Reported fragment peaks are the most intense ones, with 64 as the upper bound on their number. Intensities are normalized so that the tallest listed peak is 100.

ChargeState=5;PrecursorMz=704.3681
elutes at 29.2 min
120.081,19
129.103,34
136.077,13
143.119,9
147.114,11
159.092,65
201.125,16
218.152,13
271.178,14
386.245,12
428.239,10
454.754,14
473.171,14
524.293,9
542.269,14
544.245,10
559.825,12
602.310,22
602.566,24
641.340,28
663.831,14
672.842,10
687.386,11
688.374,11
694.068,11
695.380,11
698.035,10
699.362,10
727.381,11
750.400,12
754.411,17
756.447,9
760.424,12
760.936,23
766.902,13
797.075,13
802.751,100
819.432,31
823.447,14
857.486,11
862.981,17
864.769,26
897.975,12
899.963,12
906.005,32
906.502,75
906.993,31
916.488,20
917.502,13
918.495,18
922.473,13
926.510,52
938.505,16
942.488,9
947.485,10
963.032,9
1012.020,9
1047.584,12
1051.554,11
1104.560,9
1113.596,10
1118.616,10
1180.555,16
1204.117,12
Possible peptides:
1. QRQEVLTAWPTGKEVDFDEAVAYQKELPAAK	0.99
Mods: none
Formula: C158H245N41O50
Calculated mass: 3516.7889 Da
Mass error: +4.3 ppm
Bonds covered: 16 of 30
Neutral mass: 3516.804 Da
Assignments: 147.114 [y1]; 218.152 [y2]; 386.245 [y4]; 756.447 [y7]; 1047.584 [y9]; 524.293 [y9²⁺]; 1118.616 [y10]; 559.825 [y10²⁺]; 766.902 [y14²⁺]; 947.485 [y17²⁺]; 1012.020 [y18²⁺]; 1104.560 [y20²⁺]; 802.751 [y22³⁺]; 864.769 [y23³⁺]; 542.269 [b4]; 641.340 [b5]; 754.411 [b6]; 428.239 [b7²⁺]; 926.510 [b8]; 129.103 [y1-H2O]; 201.125 [y2-NH3]; 271.178 [y3-H2O]; 454.754 [b8-H2O²⁺]; 120.081 [imm(F)]; 136.077 [imm(Y)]; 159.092 [imm(W)]

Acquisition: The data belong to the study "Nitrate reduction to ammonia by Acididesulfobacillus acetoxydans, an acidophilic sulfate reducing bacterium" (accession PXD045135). The sample was prepared from Acididesulfobacillus acetoxydans. Conditions of this sample: strain: DSM 29876; material: cells; medium: anoxic basal medium with glycerol and yeast extract; time: mid-exponential phase; treatment: sulfate as electron acceptor (20 mM sulfate). For digestion, trypsin was used. Instrument: Orbitrap Exploris 480; fragmentation: HCD.